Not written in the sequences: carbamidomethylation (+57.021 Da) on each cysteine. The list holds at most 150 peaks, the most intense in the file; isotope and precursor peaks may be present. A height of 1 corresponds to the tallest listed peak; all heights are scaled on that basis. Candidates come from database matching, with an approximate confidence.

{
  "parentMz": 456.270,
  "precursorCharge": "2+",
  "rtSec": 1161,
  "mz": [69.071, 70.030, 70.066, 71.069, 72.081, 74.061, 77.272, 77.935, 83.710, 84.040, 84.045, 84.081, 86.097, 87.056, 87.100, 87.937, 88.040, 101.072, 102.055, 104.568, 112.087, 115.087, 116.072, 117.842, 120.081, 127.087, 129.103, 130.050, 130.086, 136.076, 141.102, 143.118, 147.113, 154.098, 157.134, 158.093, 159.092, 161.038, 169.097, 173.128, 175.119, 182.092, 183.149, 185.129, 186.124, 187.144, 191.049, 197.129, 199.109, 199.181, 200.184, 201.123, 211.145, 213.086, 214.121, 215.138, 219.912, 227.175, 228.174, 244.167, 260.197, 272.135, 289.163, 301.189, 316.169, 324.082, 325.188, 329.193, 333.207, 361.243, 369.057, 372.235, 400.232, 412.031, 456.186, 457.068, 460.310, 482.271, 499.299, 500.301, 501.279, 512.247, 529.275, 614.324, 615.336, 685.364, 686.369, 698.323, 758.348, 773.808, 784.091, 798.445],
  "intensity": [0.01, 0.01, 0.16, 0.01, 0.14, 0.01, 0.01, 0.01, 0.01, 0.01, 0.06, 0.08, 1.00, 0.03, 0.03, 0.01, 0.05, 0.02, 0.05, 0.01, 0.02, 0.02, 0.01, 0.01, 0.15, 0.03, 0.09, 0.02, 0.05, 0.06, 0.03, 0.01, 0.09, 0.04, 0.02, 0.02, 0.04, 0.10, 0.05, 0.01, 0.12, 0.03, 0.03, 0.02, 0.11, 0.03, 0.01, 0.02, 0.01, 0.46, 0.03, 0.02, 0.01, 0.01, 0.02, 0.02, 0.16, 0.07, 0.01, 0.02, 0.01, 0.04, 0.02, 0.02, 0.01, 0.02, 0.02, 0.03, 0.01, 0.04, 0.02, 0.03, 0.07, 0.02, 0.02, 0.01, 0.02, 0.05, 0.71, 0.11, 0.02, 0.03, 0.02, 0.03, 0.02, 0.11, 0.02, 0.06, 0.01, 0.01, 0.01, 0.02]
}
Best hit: LIADPINR, 99%
Calculated monoisotopic mass: 910.5236 Da | Matched intensity: 59% | Bond coverage: 6 of 7
Annotated peaks:
| m/z | ion |
|---|---|
| 86.097 | imm(L/I) |
| 499.299 | y4 |
| 199.181 | a2 |
| 70.066 | imm(P) |
| 175.119 | y1 |
| 500.301 | y4+i |
| 685.364 | y6 |
| 227.175 | b2 |
| 482.271 | y4-NH3 |
| 88.040 | imm(D) |
| 272.135 | y2-NH3 |
| 87.056 | imm(N) |
| 614.324 | y5 |
| 87.100 | imm(L/I)+i |
| 183.149 | internal PI-CO |
| 200.184 | a2+i |
| 798.445 | y7 |
| 325.188 | internal PIN |
| 289.163 | y2 |
| 158.093 | y1-NH3 |
| 157.134 | internal IA-CO |
| 185.129 | internal IA |
| 686.369 | y6+i |
| 112.087 | imm(R-NH3) |
| 211.145 | internal PI |
| 213.086 | internal DP |
| 71.069 | imm(P)+i |

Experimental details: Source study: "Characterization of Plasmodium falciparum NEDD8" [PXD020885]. The sample comes from Saccharomyces cerevisiae. Experimental condition: strain: BY4741; material: anti-HA immunoprecipitate of cell lysate; genotype: rub1 deletion expressing HA-tagged P. falciparum NEDD8; treatment: anti-HA immunoprecipitation; medium: YPD; extract: in-gel tryptic digest. Digest: trypsin. Note that the data were acquired on Q Exactive HF with HCD fragmentation.